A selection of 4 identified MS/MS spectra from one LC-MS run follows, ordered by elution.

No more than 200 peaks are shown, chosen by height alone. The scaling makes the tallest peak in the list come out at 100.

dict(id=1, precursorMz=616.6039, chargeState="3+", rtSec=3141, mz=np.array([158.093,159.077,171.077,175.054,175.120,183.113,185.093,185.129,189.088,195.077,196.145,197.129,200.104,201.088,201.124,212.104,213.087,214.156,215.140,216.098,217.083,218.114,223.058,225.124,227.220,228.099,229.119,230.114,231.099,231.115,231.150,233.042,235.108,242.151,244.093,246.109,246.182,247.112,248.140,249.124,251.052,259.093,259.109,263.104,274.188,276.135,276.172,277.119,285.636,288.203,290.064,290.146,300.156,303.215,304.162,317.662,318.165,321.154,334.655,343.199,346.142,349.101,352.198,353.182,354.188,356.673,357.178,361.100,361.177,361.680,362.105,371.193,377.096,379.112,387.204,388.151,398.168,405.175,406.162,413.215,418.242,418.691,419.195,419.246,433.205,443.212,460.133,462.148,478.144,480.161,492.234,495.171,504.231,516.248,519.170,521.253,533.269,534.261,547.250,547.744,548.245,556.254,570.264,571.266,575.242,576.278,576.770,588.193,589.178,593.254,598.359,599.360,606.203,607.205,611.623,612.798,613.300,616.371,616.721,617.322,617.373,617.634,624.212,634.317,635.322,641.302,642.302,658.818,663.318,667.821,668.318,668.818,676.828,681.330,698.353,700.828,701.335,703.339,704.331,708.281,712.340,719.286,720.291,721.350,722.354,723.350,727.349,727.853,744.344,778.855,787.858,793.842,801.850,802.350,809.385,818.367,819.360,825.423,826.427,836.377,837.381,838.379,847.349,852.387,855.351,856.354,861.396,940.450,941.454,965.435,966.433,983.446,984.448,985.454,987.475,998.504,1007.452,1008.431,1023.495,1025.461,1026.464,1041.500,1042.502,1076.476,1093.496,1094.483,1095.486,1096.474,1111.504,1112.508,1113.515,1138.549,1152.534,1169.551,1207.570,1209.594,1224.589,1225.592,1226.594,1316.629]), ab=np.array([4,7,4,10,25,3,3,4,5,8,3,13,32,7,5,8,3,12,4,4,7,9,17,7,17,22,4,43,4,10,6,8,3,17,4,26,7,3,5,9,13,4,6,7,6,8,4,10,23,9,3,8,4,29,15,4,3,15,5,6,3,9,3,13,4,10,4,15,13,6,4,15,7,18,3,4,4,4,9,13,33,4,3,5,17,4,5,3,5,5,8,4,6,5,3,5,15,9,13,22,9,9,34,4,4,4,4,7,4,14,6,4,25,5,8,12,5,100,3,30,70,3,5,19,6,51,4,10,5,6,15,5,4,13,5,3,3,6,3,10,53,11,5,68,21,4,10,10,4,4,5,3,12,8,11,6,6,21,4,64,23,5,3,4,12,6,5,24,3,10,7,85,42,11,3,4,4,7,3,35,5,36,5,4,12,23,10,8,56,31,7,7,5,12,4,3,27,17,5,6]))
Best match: SGTC[+45.9877]TQIQFDSTDDRK
Match confidence: high, 90%
Also possible: none in contention
Precursor neutral mass: 1846.790 Da
Fragment assignments: 159.08 is internal-GT | 171.08 is internal-ST-H2O | 189.09 is internal-ST | 212.10 is internal-TQ-H2O | 214.16 is internal-QI-CO | 217.08 is internal-TD | 218.11 is a3 | 223.06 is internal-TC[+45.9877]-CO | 228.10 is b3-H2O | 230.11 is internal-TQ | 233.04 is internal-TC[+45.9877]-H2O | 235.11 is internal-FD-CO | 242.15 is internal-QI | 246.11 is b3 | 247.11 is b3 isotope | 248.14 is internal-QF-CO | 251.05 is internal-TC[+45.9877] | 263.10 is internal-FD | 276.14 is internal-QF | 303.22 is y2 | 317.66 is y5 2+ | 318.17 is y5 2+ isotope | 343.20 is internal-TQI | 361.10 is internal-C[+45.9877]TQ-H2O | 361.18 is y6 2+ | 361.68 is y6 2+ isotope | 362.11 is internal-C[+45.9877]TQ-H2O isotope | 377.10 is b4-H2O | 379.11 is internal-C[+45.9877]TQ | 418.24 is y3 | 418.69 is y7 2+ | 419.20 is y7 2+ isotope | 419.25 is y3 isotope | 478.14 is b5-H2O | 480.16 is internal-TC[+45.9877]TQ | 516.25 is y4-NH3 | 533.27 is y4 | 547.25 is y9-H2O 2+ | 547.74 is y9-NH3 2+ | 548.25 is y9-NH3 2+ isotope | 556.25 is y9 2+ | 606.20 is b6-H2O | 607.21 is b6-H2O isotope | 612.80 is y10 2+ | 613.30 is y10 2+ isotope | 624.21 is b6 | 634.32 is y5 | 635.32 is y5 isotope | 667.82 is y11-H2O 2+ | 668.32 is y11-NH3 2+ | 668.82 is y11-NH3 2+ isotope | 676.83 is y11 2+ | 703.34 is y6-H2O | 719.29 is b7-H2O | 720.29 is b7-H2O isotope | 721.35 is y6 | 722.35 is y6 isotope | 727.35 is y12 2+ | 727.85 is y12 2+ isotope | 801.85 is y13 2+ | 802.35 is y13 2+ isotope | 818.37 is y7-H2O | 836.38 is y7 | 837.38 is y7 isotope | 838.38 is y7 2nd isotope | 847.35 is b8-H2O | 965.44 is y8-H2O | 966.43 is y8-H2O isotope | 983.45 is y8 | 984.45 is y8 isotope | 985.45 is y8 2nd isotope | 1093.50 is y9-H2O | 1094.48 is y9-NH3 | 1095.49 is y9-NH3 isotope | 1111.50 is y9 | 1112.51 is y9 isotope | 1113.52 is y9 2nd isotope | 1207.57 is y10-NH3 | 1224.59 is y10 | 1225.59 is y10 isotope | 1226.59 is y10 2nd isotope
Likely also present: KFEEFQTDLAAHEER [z=3] - 175.12 is y1 | 276.17 is b2 | 304.16 is y2 | 433.21 is y3 | 534.26 is b4 | 570.26 is y4 | 641.30 is y5 | 681.33 is b5 | 712.34 is y6 | 809.39 is b6 | 825.42 is y7 | 940.45 is y8 | 1025.46 is b8 | 1041.50 is y9 | 1138.55 is b9 | 1169.55 is y10 | 1316.63 is y11

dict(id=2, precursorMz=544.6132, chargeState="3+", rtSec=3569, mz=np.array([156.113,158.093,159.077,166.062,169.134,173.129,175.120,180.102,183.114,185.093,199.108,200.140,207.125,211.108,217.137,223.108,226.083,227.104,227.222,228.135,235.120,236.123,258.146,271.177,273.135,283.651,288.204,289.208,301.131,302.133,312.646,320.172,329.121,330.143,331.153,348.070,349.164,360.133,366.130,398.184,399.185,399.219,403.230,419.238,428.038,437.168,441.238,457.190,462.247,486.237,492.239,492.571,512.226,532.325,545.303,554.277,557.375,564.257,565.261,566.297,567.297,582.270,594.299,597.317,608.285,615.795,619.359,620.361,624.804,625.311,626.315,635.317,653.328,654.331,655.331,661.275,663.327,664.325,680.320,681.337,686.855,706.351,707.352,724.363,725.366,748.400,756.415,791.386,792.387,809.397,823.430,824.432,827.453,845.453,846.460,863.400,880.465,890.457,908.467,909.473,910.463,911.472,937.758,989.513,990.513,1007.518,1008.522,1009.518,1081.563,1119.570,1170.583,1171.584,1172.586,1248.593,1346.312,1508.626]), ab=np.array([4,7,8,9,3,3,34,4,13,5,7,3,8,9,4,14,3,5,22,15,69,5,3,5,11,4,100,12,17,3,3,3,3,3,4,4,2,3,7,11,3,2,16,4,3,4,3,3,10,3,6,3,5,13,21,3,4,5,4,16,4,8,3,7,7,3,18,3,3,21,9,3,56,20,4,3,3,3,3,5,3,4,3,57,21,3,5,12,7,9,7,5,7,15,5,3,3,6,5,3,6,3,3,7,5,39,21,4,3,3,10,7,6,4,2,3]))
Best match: INPHYPSVASYDLR
Match confidence: very high, 99%
Also possible: none in contention
Matched intensity: 73%
Precursor neutral mass: 1630.818 Da
Residues the ladder does not order: I1-N2, P3-H4
Fragment assignments: 158.09 is y1-NH3 | 159.08 is internal-AS | 175.12 is y1 | 185.09 is internal-PS | 200.14 is a2 | 207.13 is internal-PH-CO | 211.11 is b2-NH3 | 228.14 is b2 | 235.12 is internal-PH | 236.12 is internal-PH isotope | 258.15 is internal-SVA | 271.18 is y2-NH3 | 273.14 is internal-HY-CO | 283.65 is y4 2+ | 288.20 is y2 | 289.21 is y2 isotope | 301.13 is internal-HY | 302.13 is internal-HY isotope | 349.16 is internal-NPH | 366.13 is internal-SYD | 398.18 is internal-PHY | 399.19 is internal-PHY isotope | 403.23 is y3 | 437.17 is internal-ASYD | 462.25 is b4 | 512.23 is internal-NPHY | 566.30 is y4 | 567.30 is y4 isotope | 582.27 is internal-PHYPS | 597.32 is a5 | 608.29 is b5-NH3 | 625.31 is b5 | 626.32 is b5 isotope | 635.32 is y5-H2O | 653.33 is y5 | 654.33 is y5 isotope | 655.33 is y5 2nd isotope | 681.34 is internal-PHYPSV | 706.35 is y6-H2O | 707.35 is y6-H2O isotope | 724.36 is y6 | 725.37 is y6 isotope | 791.39 is b7-H2O | 792.39 is b7-H2O isotope | 809.40 is b7 | 823.43 is y7 | 824.43 is y7 isotope | 880.47 is a8 | 890.46 is b8-H2O | 908.47 is b8 | 909.47 is b8 isotope | 910.46 is y8 | 911.47 is y8 isotope | 989.51 is y9-H2O | 990.51 is y9-H2O isotope | 1007.52 is y9 | 1008.52 is y9 isotope | 1009.52 is y9 2nd isotope | 1170.58 is y10 | 1171.58 is y10 isotope | 1172.59 is y10 2nd isotope

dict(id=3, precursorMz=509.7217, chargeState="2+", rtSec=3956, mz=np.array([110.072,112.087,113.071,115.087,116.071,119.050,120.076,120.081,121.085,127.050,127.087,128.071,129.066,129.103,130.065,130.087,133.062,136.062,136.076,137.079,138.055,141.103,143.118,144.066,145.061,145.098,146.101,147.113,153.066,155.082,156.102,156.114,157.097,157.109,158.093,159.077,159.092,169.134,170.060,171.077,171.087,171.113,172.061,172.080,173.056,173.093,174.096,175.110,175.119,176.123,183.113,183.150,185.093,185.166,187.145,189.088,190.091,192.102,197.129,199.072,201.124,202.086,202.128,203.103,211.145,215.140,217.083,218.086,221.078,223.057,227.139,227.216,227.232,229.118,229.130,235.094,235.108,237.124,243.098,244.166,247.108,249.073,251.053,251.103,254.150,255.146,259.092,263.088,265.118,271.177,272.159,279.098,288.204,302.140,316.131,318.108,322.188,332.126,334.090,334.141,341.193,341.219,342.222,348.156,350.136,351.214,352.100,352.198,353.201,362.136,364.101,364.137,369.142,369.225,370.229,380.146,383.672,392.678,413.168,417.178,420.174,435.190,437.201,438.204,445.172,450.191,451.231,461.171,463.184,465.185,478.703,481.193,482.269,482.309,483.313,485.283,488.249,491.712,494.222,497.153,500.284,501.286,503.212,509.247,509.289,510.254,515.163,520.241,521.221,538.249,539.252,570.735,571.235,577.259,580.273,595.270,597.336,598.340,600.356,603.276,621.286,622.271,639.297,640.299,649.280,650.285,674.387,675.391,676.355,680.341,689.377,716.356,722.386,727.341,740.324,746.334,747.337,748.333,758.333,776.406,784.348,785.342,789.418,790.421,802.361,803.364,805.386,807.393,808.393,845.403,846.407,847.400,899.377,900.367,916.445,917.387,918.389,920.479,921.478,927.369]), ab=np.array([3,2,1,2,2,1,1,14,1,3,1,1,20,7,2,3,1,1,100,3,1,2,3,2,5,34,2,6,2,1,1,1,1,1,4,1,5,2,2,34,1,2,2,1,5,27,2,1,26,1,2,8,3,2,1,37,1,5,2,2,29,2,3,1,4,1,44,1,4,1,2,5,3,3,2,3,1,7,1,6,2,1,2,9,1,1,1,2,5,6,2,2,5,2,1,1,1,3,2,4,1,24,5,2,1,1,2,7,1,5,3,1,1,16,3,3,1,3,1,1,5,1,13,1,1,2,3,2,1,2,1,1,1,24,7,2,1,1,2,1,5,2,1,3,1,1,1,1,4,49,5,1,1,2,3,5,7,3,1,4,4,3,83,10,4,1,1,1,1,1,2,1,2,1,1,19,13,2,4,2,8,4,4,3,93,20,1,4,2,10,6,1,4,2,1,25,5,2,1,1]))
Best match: TDYTTC[+45.9877]LR
Match confidence: high, 90%
Also possible: none in contention
Precursor neutral mass: 1017.429 Da
Fragment assignments: 112.09 is imm. R-NH3 | 136.08 is imm. Y | 137.08 is imm. Y isotope | 157.11 is y1-H2O | 158.09 is y1-NH3 | 175.11 is internal-TT-CO | 175.12 is y1 | 176.12 is y1 isotope | 185.09 is internal-TT-H2O | 189.09 is a2 | 190.09 is a2 isotope | 199.07 is b2-H2O | 203.10 is internal-TT | 217.08 is b2 | 218.09 is b2 isotope | 223.06 is internal-TC[+45.9877]-CO | 235.09 is internal-C[+45.9877]L-CO | 237.12 is internal-YT-CO | 247.11 is internal-YT-H2O | 251.05 is internal-TC[+45.9877] | 251.10 is internal-DY-CO | 263.09 is internal-C[+45.9877]L | 265.12 is internal-YT | 271.18 is y2-NH3 | 279.10 is internal-DY | 288.20 is y2 | 334.09 is internal-TTC[+45.9877]-H2O | 352.10 is internal-TTC[+45.9877] | 362.14 is b3-H2O | 364.14 is internal-TC[+45.9877]L | 380.15 is b3 | 392.68 is y6-H2O 2+ | 420.17 is y3-NH3 | 437.20 is y3 | 438.20 is y3 isotope | 450.19 is y7-H2O 2+ | 463.18 is b4-H2O | 465.19 is internal-TTC[+45.9877]L | 481.19 is b4 | 515.16 is internal-YTTC[+45.9877] | 520.24 is y4-H2O | 521.22 is y4-NH3 | 538.25 is y4 | 539.25 is y4 isotope | 621.29 is y5-H2O | 622.27 is y5-NH3 | 639.30 is y5 | 640.30 is y5 isotope | 784.35 is y6-H2O | 785.34 is y6-NH3 | 802.36 is y6 | 803.36 is y6 isotope | 899.38 is y7-H2O | 900.37 is y7-NH3 | 917.39 is y7 | 918.39 is y7 isotope

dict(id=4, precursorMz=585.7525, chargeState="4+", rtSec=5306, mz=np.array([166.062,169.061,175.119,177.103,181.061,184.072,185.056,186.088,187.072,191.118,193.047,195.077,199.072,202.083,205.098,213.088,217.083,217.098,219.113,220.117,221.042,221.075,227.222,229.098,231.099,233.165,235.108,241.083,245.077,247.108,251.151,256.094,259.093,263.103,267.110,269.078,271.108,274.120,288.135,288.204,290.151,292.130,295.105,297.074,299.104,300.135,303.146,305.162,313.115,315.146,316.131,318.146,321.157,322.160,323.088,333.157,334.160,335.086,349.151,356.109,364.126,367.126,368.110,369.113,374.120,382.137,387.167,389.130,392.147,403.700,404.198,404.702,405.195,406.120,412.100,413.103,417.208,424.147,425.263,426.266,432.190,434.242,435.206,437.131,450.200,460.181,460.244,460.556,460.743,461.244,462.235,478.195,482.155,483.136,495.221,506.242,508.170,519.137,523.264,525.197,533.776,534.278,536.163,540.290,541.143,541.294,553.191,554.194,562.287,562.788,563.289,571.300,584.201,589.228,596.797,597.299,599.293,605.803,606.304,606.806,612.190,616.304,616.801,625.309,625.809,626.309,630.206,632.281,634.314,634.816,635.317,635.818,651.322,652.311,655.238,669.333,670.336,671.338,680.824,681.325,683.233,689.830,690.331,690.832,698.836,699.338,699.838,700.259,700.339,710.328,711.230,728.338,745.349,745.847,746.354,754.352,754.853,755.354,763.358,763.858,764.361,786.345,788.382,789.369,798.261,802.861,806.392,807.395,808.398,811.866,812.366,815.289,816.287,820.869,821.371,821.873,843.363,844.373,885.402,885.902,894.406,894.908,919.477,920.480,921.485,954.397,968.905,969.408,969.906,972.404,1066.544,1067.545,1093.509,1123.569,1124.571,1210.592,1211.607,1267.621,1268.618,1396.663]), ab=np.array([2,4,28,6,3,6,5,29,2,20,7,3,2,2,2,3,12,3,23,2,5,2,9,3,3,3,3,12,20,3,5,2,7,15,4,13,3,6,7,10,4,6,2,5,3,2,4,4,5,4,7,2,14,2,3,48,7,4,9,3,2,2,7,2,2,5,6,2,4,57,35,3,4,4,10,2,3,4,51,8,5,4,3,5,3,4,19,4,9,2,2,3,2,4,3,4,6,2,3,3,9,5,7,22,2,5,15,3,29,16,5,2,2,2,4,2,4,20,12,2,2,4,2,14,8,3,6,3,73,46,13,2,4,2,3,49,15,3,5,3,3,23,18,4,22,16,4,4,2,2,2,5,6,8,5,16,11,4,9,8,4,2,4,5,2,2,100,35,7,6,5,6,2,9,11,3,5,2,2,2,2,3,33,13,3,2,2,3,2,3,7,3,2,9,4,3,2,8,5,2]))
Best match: NAFAC[+45.9877]FDEEGSGFIHEDHLR
Match confidence: high, 90%
Also possible: none in contention
Precursor neutral mass: 2338.981 Da
Fragment assignments: 169.06 is b2-NH3 | 175.12 is y1 | 177.10 is internal-GF-CO | 184.07 is internal-GSG-H2O | 186.09 is b2 | 187.07 is internal-EG | 191.12 is internal-AF-CO | 193.05 is internal-AC[+45.9877]-CO | 202.08 is internal-GSG | 205.10 is internal-GF | 217.08 is internal-DE-CO | 219.11 is internal-AF | 220.12 is internal-AF isotope | 221.04 is internal-AC[+45.9877] | 231.10 is internal-EE-CO | 235.11 is internal-FD-CO | 241.08 is internal-EE-H2O | 245.08 is internal-DE | 251.15 is internal-IH | 259.09 is internal-EE | 263.10 is internal-FD | 267.11 is internal-HE | 269.08 is internal-C[+45.9877]F-CO | 274.12 is internal-SGF-H2O | 288.20 is y2 | 290.15 is internal-AFA | 292.13 is internal-SGF | 297.07 is internal-C[+45.9877]F | 305.16 is a3 | 315.15 is b3-H2O | 316.13 is b3-NH3 | 333.16 is b3 | 334.16 is b3 isotope | 349.15 is internal-GSGF | 356.11 is internal-DEE-H2O | 364.13 is internal-HED-H2O | 368.11 is internal-FAC[+45.9877] | 369.11 is internal-FAC[+45.9877] isotope | 374.12 is internal-DEE | 382.14 is internal-HED | 387.17 is b4-NH3 | 392.15 is internal-FDE | 403.70 is y6 2+ | 404.20 is y6 2+ isotope | 404.70 is y6 2+ 2nd isotope | 412.10 is internal-C[+45.9877]FD | 413.10 is internal-C[+45.9877]FD isotope | 425.26 is y3 | 426.27 is y3 isotope | 460.24 is y7 2+ | 460.74 is y7 2+ isotope | 461.24 is y7 2+ 2nd isotope | 483.14 is internal-AC[+45.9877]FD | 495.22 is internal-IHED | 523.26 is y4-NH3 | 525.20 is a5 | 533.78 is y8 2+ | 534.28 is y8 2+ isotope | 536.16 is b5-NH3 | 540.29 is y4 | 541.14 is internal-C[+45.9877]FDE | 541.29 is y4 isotope | 553.19 is b5 | 554.19 is b5 isotope | 562.29 is y9 2+ | 562.79 is y9 2+ isotope | 563.29 is y9 2+ 2nd isotope | 596.80 is y10-H2O 2+ | 597.30 is y10-H2O 2+ isotope | 605.80 is y10 2+ | 606.30 is y10 2+ isotope | 606.81 is y10 2+ 2nd isotope | 625.31 is y11-H2O 2+ | 625.81 is y11-H2O 2+ isotope | 626.31 is y11-H2O 2+ 2nd isotope | 634.31 is y11 2+ | 634.82 is y11 2+ isotope | 635.32 is y11 2+ 2nd isotope | 635.82 is y11 2+ 3rd isotope | 651.32 is y5-H2O | 652.31 is y5-NH3 | 669.33 is y5 | 670.34 is y5 isotope | 671.34 is y5 2nd isotope | 683.23 is b6-NH3 | 689.83 is y12-H2O 2+ | 690.33 is y12-H2O 2+ isotope | 690.83 is y12-H2O 2+ 2nd isotope | 698.84 is y12 2+ | 699.34 is y12 2+ isotope | 699.84 is y12 2+ 2nd isotope | 700.26 is b6 | 700.34 is y12 2+ 3rd isotope | 754.35 is y13-H2O 2+ | 754.85 is y13-H2O 2+ isotope | 755.35 is y13-H2O 2+ 2nd isotope | 763.36 is y13 2+ | 763.86 is y13 2+ isotope | 764.36 is y13 2+ 2nd isotope | 788.38 is y6-H2O | 789.37 is y6-NH3 | 798.26 is b7-NH3 | 806.39 is y6 | 807.40 is y6 isotope | 808.40 is y6 2nd isotope | 811.87 is y14-H2O 2+ | 812.37 is y14-H2O 2+ isotope | 815.29 is b7 | 816.29 is b7 isotope | 820.87 is y14 2+ | 821.37 is y14 2+ isotope | 821.87 is y14 2+ 2nd isotope | 885.40 is y15-H2O 2+ | 885.90 is y15-H2O 2+ isotope | 894.41 is y15 2+ | 894.91 is y15 2+ isotope | 919.48 is y7 | 920.48 is y7 isotope | 921.49 is y7 2nd isotope | 968.91 is y16 2+ | 969.41 is y16 2+ isotope | 969.91 is y16 2+ 2nd isotope | 1066.54 is y8 | 1067.55 is y8 isotope | 1123.57 is y9 | 1124.57 is y9 isotope | 1210.59 is y10 | 1267.62 is y11 | 1268.62 is y11 isotope | 1396.66 is y12

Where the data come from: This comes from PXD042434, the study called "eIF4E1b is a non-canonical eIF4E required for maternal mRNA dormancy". Sample organism: Danio rerio. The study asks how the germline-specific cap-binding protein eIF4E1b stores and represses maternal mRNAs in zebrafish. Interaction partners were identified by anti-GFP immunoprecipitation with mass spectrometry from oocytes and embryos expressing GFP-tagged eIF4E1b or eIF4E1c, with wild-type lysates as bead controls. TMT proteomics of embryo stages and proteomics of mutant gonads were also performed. The digestion used trypsin. Fragmentation was done with HCD.